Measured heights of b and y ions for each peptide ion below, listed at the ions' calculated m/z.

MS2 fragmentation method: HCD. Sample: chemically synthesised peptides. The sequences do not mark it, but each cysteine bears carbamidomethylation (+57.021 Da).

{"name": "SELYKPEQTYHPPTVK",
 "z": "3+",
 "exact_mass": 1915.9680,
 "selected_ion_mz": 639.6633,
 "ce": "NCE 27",
 "m_z": [147.113,217.082,330.166,339.700,444.282,488.243,493.229,535.785,541.334,621.324,648.833,678.393,688.828,712.880,794.412,836.404,841.457,847.420,850.954,885.938,942.504,1076.526,1239.589,1296.658,1376.648],
 "intensity": [49,75,47,17,6,5,13,10,100,8,90,24,34,58,59,25,8,6,66,29,9,11,12,17,7],
 "annotation": ["y1","b2","b3","y6++","y4","b8++","b4","y9++","y5","b5","y11++","y6","b11++","y12++","y13++","b14++","y7","b7","y14++","b15++","y8","b9","b10","y11","b11"]}

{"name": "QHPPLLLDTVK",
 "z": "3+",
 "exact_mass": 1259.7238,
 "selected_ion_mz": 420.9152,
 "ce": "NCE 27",
 "m_z": [147.113,230.619,246.181,266.125,287.161,288.174,343.703,344.716,347.229,363.178,449.784,457.758,460.230,462.256,498.310,573.314,575.340,686.398,688.424,801.508,898.561,995.614],
 "intensity": [13,5,10,15,5,7,1,5,20,11,2,1,28,58,10,60,100,24,53,4,2,3],
 "annotation": ["y1","b4++","y2","b2","b5++","y5++","b6++","y6++","y3","b3","y8++","b8++","b4","y4","y9++","b5","y5","b6","y6","y7","y8","y9"]}

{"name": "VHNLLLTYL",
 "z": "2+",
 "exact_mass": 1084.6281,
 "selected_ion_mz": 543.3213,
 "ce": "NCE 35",
 "m_z": [132.102,295.165,351.178,464.262,577.346,690.430,791.477,954.541],
 "intensity": [50,81,34,70,100,41,34,8],
 "annotation": ["y1","y2","b3","b4","b5","b6","b7","b8"]}

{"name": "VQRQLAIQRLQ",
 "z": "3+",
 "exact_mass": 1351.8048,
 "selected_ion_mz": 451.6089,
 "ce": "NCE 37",
 "m_z": [147.076,192.621,228.134,256.651,260.160,313.193,384.235,416.262,469.283,485.296,512.294,544.320,547.333,563.346,625.378,627.375,657.404,696.415,728.441,809.499,841.525,969.584],
 "intensity": [23,2,6,11,10,4,23,21,8,3,39,100,6,24,26,50,87,43,46,3,5,6],
 "annotation": ["y1","b3++","b2","b4++","y2","b5++","b3","y3","b8++","y8++","b4","y4","b9++","y9++","b5","y10++","y5","b6","y6","b7","y7","y8"]}

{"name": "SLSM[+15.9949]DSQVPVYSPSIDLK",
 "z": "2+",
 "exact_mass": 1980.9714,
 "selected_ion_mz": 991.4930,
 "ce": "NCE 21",
 "m_z": [147.113,260.197,375.224,672.393,759.425,765.308,864.377,891.435,922.488,1060.498,1118.609,1217.678,1223.561,1310.593],
 "intensity": [4,4,7,19,26,7,48,6,15,7,100,9,9,10],
 "annotation": ["y1","y2","y3","y6","y7","b7","b8","y16++","y8","b10","y10","y11","b11","b12"]}

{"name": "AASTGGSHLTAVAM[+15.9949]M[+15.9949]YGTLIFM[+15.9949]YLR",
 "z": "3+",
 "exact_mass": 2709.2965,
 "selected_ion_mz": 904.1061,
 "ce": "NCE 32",
 "m_z": [175.119,527.270,562.788,598.302,636.306,745.370,782.379,858.454,954.464,971.538,1053.532,1072.586,1124.569,1129.607,1292.671],
 "intensity": [15,12,13,12,17,57,14,41,34,26,100,19,39,57,21],
 "annotation": ["y1","b12++","b13++","y4","b14++","y5","b9","y6","b11","y7","b12","y8","b13","y9","y10"]}

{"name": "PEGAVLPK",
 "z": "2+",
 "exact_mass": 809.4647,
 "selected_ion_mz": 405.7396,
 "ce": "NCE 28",
 "m_z": [147.113,227.103,244.166,284.124,355.161,357.250,454.230,456.318,527.355,567.314,584.377,664.366,713.419],
 "intensity": [10,33,100,8,17,12,30,3,2,25,58,1,46],
 "annotation": ["y1","b2","y2","b3","b4","y3","b5","y4","y5","b6","y6","b7","y7"]}

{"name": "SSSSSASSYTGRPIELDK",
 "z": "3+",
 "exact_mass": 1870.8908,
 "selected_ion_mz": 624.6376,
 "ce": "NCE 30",
 "m_z": [147.113,175.071,262.103,262.140,375.224,464.267,504.266,514.790,596.322,639.838,683.354,714.403,718.873,762.389,805.905,849.421,892.937,927.526,1028.573,1191.637,1278.669,1365.701],
 "intensity": [18,49,4,15,17,4,10,5,13,27,71,8,65,90,82,100,7,7,10,7,5,5],
 "annotation": ["y1","b2","b3","y2","y3","y8++","y4","y9++","y10++","y11++","y12++","y6","y13++","y14++","y15++","y16++","y17++","y8","y9","y10","y11","y12"]}

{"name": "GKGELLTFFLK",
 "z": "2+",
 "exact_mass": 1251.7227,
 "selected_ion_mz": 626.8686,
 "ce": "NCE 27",
 "m_z": [147.113,186.124,243.145,260.197,372.188,407.265,485.272,497.274,554.334,598.356,598.358,655.381,699.404,768.465,846.472,881.549,993.540,1010.592,1067.614,1106.625],
 "intensity": [16,55,4,10,12,8,10,1,10,22,22,22,4,26,7,28,13,13,100,11],
 "annotation": ["y1","b2","b3","y2","b4","y3","b5","b9++","y4","b6","y10++","y5","b7","y6","b8","y7","b9","y8","y9","b10"]}

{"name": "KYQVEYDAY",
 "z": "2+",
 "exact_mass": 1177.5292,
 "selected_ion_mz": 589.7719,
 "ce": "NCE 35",
 "m_z": [182.081,253.118,292.166,324.671,368.145,420.224,519.293,648.335,811.398,926.425,997.463],
 "intensity": [100,20,5,1,1,11,12,16,6,24,8],
 "annotation": ["y1","y2","b2","b5++","y3","b3","b4","b5","b6","b7","b8"]}

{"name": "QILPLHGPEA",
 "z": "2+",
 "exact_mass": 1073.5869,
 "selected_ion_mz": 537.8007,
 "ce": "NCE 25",
 "m_z": [219.098,242.150,355.234,360.687,373.172,417.229,493.277,510.231,623.315,720.367,833.452,946.536],
 "intensity": [1,23,10,68,8,15,3,9,4,100,56,2],
 "annotation": ["y2","b2","b3","y7++","y4","y8++","b9++","y5","y6","y7","y8","y9"]}

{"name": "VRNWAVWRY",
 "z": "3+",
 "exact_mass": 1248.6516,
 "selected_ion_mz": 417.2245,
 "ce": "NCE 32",
 "m_z": [182.081,256.177,278.653,338.182,370.220,524.262,556.299,575.799,623.330,627.336,694.367],
 "intensity": [18,9,9,14,27,99,39,4,100,42,18],
 "annotation": ["y1","b2","b4++","y2","b3","y3","b4","y8++","y4","b5","y5"]}